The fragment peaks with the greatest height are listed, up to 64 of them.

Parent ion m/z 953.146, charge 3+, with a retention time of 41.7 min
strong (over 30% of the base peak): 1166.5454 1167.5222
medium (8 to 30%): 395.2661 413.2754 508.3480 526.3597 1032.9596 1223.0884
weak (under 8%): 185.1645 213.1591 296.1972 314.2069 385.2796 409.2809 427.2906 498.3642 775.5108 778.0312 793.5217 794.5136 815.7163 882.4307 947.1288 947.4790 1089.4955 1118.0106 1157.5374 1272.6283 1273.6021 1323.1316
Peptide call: IVTVLPGLPTSPDSASSAC[+57.0215]GNSSATKPDK
Reliability: fairly high
PTMs: carbamidomethylation on C19 | Formula: C120H201N33O45S | Intensity explained: 78% | Observed mass: 2856.416 Da | Residues whose order the peaks leave open: I1-V2, P9-G20, N21-K29
Fragment annotation: y9 at 947.4790, y21²⁺ at 1032.9596, y22²⁺ at 1089.4955, y23²⁺ at 1118.0106, y24²⁺ at 1166.5454, y25²⁺ at 1223.0884, y26²⁺ at 1272.6283, y27²⁺ at 1323.1316, y27³⁺ at 882.4307, b2 at 213.1591, b3 at 314.2069, b4 at 413.2754, b5 at 526.3597, b8 at 793.5217, y24-H2O²⁺ at 1157.5374, b3-H2O at 296.1972, b4-H2O at 395.2661, b5-H2O at 508.3480, b8-H2O at 775.5108, a2 at 185.1645, a4 at 385.2796, a5 at 498.3642

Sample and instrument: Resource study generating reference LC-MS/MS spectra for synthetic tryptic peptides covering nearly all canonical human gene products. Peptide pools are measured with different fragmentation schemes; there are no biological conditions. Recorded for this sample: run type: standard. The data were collected using HCD fragmentation. Origin: chemical peptide synthesis.